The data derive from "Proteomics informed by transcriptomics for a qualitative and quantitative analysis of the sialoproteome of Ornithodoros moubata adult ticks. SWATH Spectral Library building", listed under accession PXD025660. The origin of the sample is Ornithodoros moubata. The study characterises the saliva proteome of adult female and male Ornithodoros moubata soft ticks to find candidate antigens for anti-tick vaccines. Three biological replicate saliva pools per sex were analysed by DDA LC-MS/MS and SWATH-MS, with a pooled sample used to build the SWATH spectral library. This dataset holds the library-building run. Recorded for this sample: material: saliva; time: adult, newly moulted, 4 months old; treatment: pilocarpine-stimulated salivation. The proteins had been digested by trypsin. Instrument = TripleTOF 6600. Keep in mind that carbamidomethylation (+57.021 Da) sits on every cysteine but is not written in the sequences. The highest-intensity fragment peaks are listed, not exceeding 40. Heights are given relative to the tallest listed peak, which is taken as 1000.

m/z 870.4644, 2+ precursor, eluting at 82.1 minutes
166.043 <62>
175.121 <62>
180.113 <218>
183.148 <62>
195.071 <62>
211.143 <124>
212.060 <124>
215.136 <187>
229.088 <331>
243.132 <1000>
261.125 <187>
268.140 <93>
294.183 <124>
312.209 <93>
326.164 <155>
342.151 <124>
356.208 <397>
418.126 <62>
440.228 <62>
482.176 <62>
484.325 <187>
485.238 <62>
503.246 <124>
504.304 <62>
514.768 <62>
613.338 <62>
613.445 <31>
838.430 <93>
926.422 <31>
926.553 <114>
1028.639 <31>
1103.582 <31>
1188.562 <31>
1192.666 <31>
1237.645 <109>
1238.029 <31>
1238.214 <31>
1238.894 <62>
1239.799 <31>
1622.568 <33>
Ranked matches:
1) IEIM(+15.99)PITPDTEPIVR, 90%
Mods: oxidation on M4 | Calculated monoisotopic mass: 1738.9175 Da | Error: -1.9 ppm | Share of listed intensity explained: 53%
Fragment matches: [(243.132, "b2"), (356.208, "b3"), (215.136, "a2"), (261.125, "int. IM(+15.99)"), (484.325, "y4"), (211.143, "int. PI"), (503.246, "b4"), (1237.645, "y11"), (175.121, "y1"), (183.148, "int. PI-CO"), (485.238, "b4-H2O"), (613.338, "y5")]